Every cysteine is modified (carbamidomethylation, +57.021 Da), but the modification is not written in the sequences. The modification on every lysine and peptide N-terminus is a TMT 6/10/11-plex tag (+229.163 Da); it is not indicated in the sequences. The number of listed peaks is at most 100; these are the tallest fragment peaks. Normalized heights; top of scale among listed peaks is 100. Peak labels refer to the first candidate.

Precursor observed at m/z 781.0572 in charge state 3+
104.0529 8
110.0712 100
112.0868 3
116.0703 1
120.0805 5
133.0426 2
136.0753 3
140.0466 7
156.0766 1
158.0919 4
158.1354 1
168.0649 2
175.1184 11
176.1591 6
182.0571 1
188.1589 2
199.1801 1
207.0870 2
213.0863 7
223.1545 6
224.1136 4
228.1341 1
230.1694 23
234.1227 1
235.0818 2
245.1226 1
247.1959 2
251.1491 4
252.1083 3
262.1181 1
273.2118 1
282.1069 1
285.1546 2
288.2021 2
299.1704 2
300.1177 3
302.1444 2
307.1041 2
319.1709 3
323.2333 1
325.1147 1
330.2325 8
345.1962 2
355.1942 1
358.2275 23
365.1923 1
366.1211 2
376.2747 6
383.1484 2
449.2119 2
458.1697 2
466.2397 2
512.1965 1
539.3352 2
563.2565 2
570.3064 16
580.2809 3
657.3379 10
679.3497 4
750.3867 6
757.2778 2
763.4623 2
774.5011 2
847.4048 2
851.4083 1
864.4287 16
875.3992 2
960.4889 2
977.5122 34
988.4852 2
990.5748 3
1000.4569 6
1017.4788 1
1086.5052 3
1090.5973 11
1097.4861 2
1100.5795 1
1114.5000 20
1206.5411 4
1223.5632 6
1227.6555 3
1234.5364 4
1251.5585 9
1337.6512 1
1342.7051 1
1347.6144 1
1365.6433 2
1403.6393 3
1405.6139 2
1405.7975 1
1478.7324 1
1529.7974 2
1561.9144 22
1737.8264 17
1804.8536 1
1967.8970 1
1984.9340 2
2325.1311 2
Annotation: 175.1184 [y1 +R] | 319.1709 [y3 +GS] | 466.2397 [y4 +F] | 580.2809 [y5 +N] | 679.3497 [y6 +V] | 750.3867 [y7 +A] | 864.4287 [y8 +N] | 977.5122 [y9 +I] | 1090.5973 [y10 +I] | 1227.6555 [y11 +H] | 358.2275 [b1 +Q] | 570.3064 [b3 +PD] | 657.3379 [b4 +S] | 1000.4569 [b7 +PDM] | 1114.5000 [b8 +N] | 1251.5585 [b9 +H] | 158.0919 [y1-NH3] | 245.1226 [y2-NH3] | 302.1444 [y3-NH3] | 449.2119 [y4-NH3] | 563.2565 [y5-NH3] | 847.4048 [y8-NH3] | 960.4889 [y9-NH3] | 851.4083 [b6-H2O] | 1234.5364 [b9-NH3] | 1347.6144 [b10-NH3] | 330.2325 [a1] | 1086.5052 [a8] | 1223.5632 [a9] | 213.0863 [int. PD] | 223.1545 [int. HI-CO] | 224.1136 [int. NH-CO] | 228.1341 [int. IN] | 234.1227 [int. NF-CO] | 251.1491 [int. HI] | 252.1083 [int. NH] | 262.1181 [int. NF] | 282.1069 [int. PDS-H2O] | 285.1546 [int. NAV] | 299.1704 [int. INA] | 300.1177 [int. PDS] | 365.1923 [int. NHI] | 383.1484 [int. MNH] | 458.1697 [int. PDMN] | 512.1965 [int. PDSPD] | 104.0529 [Imm-M] | 110.0712 [Imm-H] | 112.0868 [Imm-R-NH3] | 120.0805 [Imm-F] | 230.1694 [intact tag]
Best match: QPDSPDMNHIINAVNFGSR
Match probability: 99%
Modifications: only the fixed ones; Calculated mass: 2340.1484 Da; Matched intensity: 75%; Backbone bonds with an ion: 14 of 18; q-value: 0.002; From protein: Endoplasmic reticulum-Golgi intermediate compartment protein 1 (NEMVEDRAFT_v1g238170, A7RGX6); Measured neutral mass: 2340.150 Da; Stretches of unproven order: P2-D3, P5-M7, G17-S18

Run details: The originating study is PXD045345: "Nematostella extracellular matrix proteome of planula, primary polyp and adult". The origin of the sample is Nematostella vectensis. The sample: material: decellularized mesoglea (extracellular matrix). Protease used: trypsin. The mass spectrometer was Q Exactive.